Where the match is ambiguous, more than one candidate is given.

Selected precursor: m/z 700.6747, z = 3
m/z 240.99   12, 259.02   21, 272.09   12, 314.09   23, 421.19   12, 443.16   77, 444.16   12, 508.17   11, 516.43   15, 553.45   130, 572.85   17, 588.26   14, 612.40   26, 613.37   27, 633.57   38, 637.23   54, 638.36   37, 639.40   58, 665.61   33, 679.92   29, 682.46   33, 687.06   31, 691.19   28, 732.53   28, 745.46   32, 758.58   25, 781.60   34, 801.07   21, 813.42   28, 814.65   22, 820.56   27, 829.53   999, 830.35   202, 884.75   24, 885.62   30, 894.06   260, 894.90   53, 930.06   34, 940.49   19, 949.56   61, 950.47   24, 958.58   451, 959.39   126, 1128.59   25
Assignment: ALEEPAVDMLH(cam)TVTDM(ox)VR - moderate
Peaks accounted for:
  421.19 y3
  637.23 y5
  745.46 y12^2+
  829.53 y14^2+
  553.45 y14^3+
  894.06 y15^2+
  958.58 y16^2+
  314.09 b3
  443.16 b4
  732.53 b13^2+
  444.16 b4 M+1

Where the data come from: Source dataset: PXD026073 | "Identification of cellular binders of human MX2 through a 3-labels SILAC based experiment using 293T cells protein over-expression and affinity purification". The sample comes from Homo sapiens. Recorded for this sample: strain: 293T; material: cell lysate; extract: streptavidin affinity purification. The peptides come from proteins digested with trypsin. MS instrument: LTQ Orbitrap Velos. The fragment scans are low resolution (about ±0.5 m/z).